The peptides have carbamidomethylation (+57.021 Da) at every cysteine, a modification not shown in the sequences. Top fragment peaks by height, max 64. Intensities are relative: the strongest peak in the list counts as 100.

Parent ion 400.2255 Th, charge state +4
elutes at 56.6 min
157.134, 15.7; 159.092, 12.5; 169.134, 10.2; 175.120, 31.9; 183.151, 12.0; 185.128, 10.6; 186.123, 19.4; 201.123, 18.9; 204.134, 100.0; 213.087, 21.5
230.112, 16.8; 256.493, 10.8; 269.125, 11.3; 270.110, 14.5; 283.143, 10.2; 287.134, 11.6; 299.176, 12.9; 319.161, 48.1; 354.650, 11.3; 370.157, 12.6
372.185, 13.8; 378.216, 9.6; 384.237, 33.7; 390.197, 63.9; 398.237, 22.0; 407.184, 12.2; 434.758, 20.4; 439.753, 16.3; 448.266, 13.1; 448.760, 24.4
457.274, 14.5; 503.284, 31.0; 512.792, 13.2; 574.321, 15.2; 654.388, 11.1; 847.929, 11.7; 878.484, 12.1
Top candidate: GKRPGWLTQALAN(+0.98)GK
Confidence in the match: high
Elemental formula: C71H116N22O20; Theoretical neutral mass: 1596.8736 Da; Mass error: -0.5 ppm; Intensity explained: 56%; Bond coverage: 8 of 14; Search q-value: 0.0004; Species: Cupriavidus metallidurans; Order taken from the database: G1-K2, R3-L7, G14-K15
Matched peaks: y2 = 204.134 | y3 = 319.161 | y4 = 390.197 | y5 = 503.284 | y6 = 574.321 | b2 = 186.123 | b7++ = 398.237 | b8++ = 448.760 | b9++ = 512.792 | b8-H2O = 878.484 | b8-H2O++ = 439.753 | AL-CO internal = 157.134 | AL internal = 185.128 | TQ internal = 230.112 | imm. W = 159.092

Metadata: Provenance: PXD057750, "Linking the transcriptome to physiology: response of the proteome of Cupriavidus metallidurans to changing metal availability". The sample was prepared from Cupriavidus metallidurans CH34. The sample: medium: Tris-buffered mineral salt medium with sodium gluconate. Digested with trypsin. Tandem mass spectra were obtained on Orbitrap Exploris 480 by means of HCD fragmentation.